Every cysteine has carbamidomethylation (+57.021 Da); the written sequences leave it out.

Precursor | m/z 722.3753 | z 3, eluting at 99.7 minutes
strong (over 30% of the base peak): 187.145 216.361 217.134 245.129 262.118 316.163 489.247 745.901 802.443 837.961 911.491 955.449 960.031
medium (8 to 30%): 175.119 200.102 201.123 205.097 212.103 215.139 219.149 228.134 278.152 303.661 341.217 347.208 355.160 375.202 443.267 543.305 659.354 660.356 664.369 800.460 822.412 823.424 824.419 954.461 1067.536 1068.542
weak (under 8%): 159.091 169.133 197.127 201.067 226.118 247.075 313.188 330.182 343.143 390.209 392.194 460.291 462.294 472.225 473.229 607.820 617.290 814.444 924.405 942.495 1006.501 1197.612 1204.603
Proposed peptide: MDPFAIYLEERPGTGSLIR (0.99)
Molecular formula: C97H153N25O29S; Mass error: +2.5 ppm; Matched intensity: 31%; Bonds covered: 10 of 18; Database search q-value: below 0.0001; Protein: 1,4-alpha-glucan branching enzyme GlgB (glgB, Q8DT52); Protein positions: 99-117
Assignments: y1 (175.119), b2 (247.075), internal PFA (316.163), y10++ (543.305), y11++ (607.820), y12++ (664.369), y13++ (745.901), y8 (800.460), y14++ (802.443), y15++ (837.961), y16++ (911.491), y17++ (960.031), y11-NH3 (1197.612)
Likely co-fragmented peptide: FGGLLMYGIPNMK (2+, m/z 720.87): b2 (205.097), b3 (262.118), y2 (278.152), b4 (375.202), y3 (392.194), y4 (489.247), y6 (659.354), y7 (822.412)

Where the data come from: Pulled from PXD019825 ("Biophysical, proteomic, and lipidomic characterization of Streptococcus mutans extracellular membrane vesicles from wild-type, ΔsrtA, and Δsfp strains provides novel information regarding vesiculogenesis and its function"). Species: Streptococcus mutans serotype C. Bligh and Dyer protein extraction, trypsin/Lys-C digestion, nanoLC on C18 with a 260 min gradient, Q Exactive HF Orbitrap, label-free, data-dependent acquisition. The sample: material: cytoplasmic membrane; medium: Terleckyj defined medium; genotype: wild type. Proteins were cut into peptides with trypsin. Instrument used: Q Exactive HF.